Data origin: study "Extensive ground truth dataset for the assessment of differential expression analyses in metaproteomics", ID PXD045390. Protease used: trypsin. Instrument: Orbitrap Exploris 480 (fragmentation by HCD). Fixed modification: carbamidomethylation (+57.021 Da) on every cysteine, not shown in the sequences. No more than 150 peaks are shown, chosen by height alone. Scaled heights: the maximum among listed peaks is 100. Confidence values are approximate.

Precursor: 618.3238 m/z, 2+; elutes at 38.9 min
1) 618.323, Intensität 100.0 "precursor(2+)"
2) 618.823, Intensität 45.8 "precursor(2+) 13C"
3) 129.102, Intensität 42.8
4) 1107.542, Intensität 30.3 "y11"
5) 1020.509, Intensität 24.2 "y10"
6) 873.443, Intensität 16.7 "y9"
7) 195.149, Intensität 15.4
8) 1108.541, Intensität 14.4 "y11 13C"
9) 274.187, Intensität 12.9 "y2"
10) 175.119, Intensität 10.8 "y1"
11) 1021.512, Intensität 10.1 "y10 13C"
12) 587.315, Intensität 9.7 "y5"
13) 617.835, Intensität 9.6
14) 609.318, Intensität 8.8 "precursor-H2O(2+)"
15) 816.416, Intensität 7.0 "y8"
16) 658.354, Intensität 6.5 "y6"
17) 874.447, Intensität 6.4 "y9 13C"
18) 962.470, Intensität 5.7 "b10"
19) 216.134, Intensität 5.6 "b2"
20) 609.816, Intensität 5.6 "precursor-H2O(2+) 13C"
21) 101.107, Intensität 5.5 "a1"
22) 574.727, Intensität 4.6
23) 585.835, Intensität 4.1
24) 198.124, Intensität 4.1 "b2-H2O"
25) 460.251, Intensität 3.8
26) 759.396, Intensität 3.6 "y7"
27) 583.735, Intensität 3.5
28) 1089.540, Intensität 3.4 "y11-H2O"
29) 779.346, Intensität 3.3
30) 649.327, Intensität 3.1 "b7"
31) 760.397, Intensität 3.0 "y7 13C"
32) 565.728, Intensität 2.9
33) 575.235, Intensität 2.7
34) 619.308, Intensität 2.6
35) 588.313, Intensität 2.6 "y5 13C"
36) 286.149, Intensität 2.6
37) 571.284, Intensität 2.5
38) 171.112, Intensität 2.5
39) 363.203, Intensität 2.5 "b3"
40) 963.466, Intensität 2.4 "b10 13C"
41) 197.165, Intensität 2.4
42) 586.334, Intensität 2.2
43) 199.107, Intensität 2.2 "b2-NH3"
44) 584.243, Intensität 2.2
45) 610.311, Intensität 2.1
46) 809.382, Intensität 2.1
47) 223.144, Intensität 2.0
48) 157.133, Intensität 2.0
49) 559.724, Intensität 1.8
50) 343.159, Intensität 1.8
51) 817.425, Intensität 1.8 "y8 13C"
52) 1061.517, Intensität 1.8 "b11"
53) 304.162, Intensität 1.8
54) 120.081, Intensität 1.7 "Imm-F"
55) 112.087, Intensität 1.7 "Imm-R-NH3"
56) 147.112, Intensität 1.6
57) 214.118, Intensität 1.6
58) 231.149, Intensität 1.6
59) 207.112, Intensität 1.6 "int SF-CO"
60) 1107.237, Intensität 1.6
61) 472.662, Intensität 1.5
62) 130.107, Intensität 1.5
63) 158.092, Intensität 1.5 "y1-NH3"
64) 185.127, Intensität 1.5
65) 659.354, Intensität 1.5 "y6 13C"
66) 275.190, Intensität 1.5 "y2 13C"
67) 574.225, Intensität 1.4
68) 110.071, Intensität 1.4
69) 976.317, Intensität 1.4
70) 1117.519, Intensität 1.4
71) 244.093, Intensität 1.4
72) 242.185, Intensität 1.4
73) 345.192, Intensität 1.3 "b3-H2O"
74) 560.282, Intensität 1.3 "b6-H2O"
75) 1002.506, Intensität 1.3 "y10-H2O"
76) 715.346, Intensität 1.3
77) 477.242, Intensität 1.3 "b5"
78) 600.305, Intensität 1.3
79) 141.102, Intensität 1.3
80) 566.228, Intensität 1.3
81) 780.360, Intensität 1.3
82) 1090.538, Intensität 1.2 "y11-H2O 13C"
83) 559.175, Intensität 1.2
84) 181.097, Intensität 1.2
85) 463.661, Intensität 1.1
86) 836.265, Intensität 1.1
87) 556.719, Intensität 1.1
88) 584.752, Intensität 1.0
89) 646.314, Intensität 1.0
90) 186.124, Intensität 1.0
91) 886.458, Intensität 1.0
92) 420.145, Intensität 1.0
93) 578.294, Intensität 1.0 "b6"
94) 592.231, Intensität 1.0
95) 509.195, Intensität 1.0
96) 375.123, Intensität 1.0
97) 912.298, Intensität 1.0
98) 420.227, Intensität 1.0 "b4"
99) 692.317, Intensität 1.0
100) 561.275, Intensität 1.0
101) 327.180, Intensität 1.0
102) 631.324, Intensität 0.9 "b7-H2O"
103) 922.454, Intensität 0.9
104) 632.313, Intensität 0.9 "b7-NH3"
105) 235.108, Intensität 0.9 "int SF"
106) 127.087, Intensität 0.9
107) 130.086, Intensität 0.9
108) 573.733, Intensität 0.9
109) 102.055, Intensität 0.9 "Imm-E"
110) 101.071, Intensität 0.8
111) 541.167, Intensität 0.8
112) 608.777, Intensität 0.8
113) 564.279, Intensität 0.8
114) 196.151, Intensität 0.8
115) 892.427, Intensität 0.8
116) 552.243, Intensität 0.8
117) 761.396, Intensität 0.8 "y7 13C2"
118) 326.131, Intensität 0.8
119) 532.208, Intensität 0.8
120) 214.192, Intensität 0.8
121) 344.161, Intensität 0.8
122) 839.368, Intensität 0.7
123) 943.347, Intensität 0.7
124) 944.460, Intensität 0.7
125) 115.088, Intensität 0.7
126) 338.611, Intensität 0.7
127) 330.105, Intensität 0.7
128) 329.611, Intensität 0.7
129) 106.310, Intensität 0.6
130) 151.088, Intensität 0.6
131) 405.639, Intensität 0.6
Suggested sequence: KSFGGTAPSEVR [firm, 99%]
PTMs: none; Formula: C53H86N16O18; Theoretical neutral mass: 1234.6306 Da; Error: +2.0 ppm; Explained intensity: 67%; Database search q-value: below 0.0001; Neutral mass: 1234.633 Da; Order not shown by the fragments: P8-E10